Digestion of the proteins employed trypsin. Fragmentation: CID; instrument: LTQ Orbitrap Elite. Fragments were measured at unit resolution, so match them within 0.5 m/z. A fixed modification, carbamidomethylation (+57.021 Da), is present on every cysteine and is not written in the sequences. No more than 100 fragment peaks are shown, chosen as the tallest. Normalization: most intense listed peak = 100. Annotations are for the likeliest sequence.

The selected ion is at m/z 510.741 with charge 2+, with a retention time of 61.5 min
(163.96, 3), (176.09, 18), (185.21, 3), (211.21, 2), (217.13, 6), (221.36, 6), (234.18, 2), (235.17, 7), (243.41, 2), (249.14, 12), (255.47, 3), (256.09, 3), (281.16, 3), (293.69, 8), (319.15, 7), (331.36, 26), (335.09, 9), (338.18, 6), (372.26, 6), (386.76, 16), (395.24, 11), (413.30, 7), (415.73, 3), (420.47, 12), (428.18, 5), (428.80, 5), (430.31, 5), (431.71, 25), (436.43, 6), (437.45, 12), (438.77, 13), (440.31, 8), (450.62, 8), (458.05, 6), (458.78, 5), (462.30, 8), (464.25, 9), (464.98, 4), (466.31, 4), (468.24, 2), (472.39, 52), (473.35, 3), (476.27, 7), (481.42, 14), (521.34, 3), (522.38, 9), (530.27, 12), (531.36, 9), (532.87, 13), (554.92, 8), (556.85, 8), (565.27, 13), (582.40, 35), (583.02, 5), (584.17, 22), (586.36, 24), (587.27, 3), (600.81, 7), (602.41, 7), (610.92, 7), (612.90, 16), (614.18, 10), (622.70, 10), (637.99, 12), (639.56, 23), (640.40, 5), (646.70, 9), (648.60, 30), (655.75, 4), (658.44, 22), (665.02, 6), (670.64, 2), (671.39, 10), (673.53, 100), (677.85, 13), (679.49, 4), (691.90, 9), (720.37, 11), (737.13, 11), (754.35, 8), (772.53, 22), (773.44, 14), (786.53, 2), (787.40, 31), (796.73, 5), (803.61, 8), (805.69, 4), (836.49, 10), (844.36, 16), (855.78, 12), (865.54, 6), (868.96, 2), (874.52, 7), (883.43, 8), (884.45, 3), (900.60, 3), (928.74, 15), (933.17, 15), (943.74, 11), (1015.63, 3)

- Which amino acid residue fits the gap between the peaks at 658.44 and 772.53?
  Observed difference: 114.09. Matching residue: asparagine (N). Residue mass: 114.04.

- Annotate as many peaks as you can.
  234.18 y2 +SK, 472.39 y4 +HT, 658.44 y6 +GE, 772.53 y7 +N, 386.76 y7++, 437.45 y8++ +T, 249.14 b2 +FT, 420.47 b4 +NG, 787.40 b7 +EHT, 874.52 b8 +S, 217.13 y2-NH3, 221.36 a2, 473.35 y4 iso1, 773.44 y7 iso1

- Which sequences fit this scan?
  FTNGEHTSK
Probability correct: 99%

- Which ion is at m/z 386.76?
  The ion observed at m/z 386.76 is y7++. It represents the last 7 residues (NGEHTSK), charge 2+.

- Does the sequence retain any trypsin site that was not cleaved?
  No, none.

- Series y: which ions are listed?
  y2, y4, y6, y7 and y8.